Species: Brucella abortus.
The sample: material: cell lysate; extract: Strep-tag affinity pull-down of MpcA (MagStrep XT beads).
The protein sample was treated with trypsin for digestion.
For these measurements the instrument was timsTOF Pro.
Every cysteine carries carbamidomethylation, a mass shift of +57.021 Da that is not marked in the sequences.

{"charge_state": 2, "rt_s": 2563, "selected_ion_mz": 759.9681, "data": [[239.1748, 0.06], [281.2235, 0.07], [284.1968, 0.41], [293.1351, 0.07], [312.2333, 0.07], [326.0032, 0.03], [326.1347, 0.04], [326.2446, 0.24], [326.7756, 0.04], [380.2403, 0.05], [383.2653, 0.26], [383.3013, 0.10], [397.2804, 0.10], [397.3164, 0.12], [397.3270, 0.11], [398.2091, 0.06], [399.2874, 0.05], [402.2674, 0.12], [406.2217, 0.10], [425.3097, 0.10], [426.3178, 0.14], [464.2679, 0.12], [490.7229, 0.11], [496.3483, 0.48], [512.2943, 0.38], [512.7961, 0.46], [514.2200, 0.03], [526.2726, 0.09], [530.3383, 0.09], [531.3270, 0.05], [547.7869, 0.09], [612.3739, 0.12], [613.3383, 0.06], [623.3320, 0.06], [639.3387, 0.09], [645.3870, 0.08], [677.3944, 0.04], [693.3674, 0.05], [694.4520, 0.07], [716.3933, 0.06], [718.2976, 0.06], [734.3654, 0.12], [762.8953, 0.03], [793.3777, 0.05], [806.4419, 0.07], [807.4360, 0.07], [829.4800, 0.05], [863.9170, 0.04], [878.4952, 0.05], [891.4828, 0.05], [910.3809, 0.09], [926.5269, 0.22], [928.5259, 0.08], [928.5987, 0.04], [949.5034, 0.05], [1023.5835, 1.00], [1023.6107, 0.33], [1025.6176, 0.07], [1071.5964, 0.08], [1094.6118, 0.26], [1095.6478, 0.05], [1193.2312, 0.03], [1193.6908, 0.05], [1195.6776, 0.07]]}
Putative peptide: IVLVAPPIADGAALAK [99%]
Monoisotopic mass: 1517.9181 Da
Precursor error: +2.3 ppm
Bonds covered: 8 of 15
Order taken from the database: I1-L3, A9-D10, G11-A12, A13-K16
Explained peaks: y11 = 1023.5835; b5 = 496.3483; y11++ isotope = 512.7961; LVA internal = 284.1968; y11++ = 512.2943; VLVA internal = 383.2653; y12 = 1094.6118; b3 = 326.2446; y10 = 926.5269; a4 = 397.3164; y4 = 402.2674; b4 = 425.3097; y6 = 530.3383; y14-NH3++ = 645.3870; y8 = 716.3933; y13 = 1193.6908; y9 = 829.4800